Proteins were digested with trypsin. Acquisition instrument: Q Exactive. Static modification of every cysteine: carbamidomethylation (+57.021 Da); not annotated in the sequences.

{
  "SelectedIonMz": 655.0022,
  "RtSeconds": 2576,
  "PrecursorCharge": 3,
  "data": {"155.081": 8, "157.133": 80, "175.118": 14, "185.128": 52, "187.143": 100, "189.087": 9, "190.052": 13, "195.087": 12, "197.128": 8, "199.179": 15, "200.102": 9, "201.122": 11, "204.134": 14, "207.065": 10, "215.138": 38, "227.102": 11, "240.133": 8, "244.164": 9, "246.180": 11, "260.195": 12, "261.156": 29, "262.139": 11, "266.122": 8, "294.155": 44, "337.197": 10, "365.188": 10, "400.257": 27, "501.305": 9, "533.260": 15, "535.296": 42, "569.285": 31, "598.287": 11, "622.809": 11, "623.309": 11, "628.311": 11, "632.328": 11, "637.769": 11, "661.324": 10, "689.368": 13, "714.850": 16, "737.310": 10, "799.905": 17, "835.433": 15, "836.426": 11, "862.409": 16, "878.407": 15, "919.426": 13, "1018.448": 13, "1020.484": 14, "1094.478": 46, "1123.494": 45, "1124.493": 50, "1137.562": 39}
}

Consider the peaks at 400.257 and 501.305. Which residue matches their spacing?
Observed difference: 101.048. Matching residue: threonine (T). Residue mass: 101.048.

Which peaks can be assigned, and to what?
y2	246.180
y4	400.257
y5	501.305
y6	661.324
y10	1137.562
y10^2	569.285
y13^2	714.850
y15^2	799.905
y16^2	835.433
b3	294.155
b4	365.188
b6	535.296
b8	689.368
a4	337.197
int GHA	266.122

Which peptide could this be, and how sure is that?
VGHAGLPGHPELHCTPGVK
Assignment confidence: firm, 99%

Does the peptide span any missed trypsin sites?
Zero missed sites.

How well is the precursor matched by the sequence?
The deviation from the calculated m/z of 655.0037 is -2.4 ppm.

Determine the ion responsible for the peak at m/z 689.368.
The peak at m/z 689.368 is assigned to b8, which represents the first 8 residues (VGHAGLPG), charge 1+.